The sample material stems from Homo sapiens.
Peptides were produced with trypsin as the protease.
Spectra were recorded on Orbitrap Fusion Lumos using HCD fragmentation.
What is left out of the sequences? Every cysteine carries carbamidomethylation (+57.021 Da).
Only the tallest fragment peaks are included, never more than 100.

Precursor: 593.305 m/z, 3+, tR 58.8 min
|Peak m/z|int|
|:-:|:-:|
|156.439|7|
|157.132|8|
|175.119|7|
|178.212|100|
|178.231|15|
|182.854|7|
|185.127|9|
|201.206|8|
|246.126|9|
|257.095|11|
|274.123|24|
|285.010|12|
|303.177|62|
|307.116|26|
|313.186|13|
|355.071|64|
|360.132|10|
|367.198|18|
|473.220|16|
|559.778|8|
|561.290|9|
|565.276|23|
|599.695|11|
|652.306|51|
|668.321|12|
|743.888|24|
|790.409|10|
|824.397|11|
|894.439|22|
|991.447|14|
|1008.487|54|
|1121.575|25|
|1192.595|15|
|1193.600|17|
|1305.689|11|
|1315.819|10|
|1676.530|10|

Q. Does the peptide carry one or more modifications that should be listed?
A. Yes. To report: a diglycine remnant of ubiquitin on K9.

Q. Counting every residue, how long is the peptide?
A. Its length is 14 residues.

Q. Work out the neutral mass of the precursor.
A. With 1.00728 as the proton mass, (m/z − 1.00728) × 3 = 1776.893 Da.

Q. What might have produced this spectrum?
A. LCQALAINK[GG]SFDQR (99%)

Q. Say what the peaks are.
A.
int AL-CO	157.13
y1	175.12
int AL	185.13
a2	246.13
b2	274.12
y2	303.18
int QAL	313.19
int CQA	360.13
b4	473.22
y8^2+	561.29
y4	565.28
y5	652.31
y12-H2O^2+	743.89
y13-NH3^2+	824.40
y6	894.44
y7-NH3	991.45
y7	1008.49
y8	1121.58
y9	1192.60
y9 isotope	1193.60
y10	1305.69

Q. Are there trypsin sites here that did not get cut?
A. There are none.

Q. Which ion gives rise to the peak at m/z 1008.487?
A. You are looking at y7 at m/z 1008.487, which corresponds to the last 7 residues (NKSFDQR), charge 1+.

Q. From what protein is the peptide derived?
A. DNA-3-methyladenine glycosylase (MPG, P29372), residues 221 to 234.